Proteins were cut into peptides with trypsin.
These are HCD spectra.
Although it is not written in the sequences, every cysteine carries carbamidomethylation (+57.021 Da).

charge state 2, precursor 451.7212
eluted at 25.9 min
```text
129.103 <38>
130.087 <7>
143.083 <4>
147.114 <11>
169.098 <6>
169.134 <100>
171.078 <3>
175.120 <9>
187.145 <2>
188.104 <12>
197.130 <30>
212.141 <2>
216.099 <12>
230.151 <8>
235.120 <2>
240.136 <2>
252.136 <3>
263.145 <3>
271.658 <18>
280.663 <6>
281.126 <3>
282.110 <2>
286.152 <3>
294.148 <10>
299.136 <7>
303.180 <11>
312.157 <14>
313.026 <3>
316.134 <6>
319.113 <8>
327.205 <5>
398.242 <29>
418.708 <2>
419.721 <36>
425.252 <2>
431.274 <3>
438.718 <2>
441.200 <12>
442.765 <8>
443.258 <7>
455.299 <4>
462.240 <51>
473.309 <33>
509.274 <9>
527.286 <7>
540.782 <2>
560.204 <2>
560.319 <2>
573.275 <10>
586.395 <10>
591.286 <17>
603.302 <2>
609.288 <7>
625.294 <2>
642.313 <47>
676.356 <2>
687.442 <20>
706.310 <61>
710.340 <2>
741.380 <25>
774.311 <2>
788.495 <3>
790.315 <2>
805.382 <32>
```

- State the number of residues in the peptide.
  Number of residues: 8.

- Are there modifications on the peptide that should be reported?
  Yes, record oxidation on M7.

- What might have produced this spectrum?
  * PVDEPAM(ox)K, 0.99

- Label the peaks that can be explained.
  a2 169.134
y6 706.310
y4 462.240
y6-CH4SO 642.313
y1-H2O 129.103
parent-CH4SO 2+ 419.721
y7 805.382
b2 197.130
y4-CH4SO 398.242
y7-CH4SO 741.380
y5 591.286
b3 312.157
b4 441.200
y1 147.114
y2 294.148
y5-H2O 573.275
y2-CH4SO 230.151
y1-NH3 130.087
b6 609.288
y5-CH4SO 527.286
PAM(ox) internal 316.134
PA internal 169.098

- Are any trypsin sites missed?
  There are none.

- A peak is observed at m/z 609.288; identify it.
  m/z 609.288 is b6: the first 6 residues (PVDEPA), charge 1+.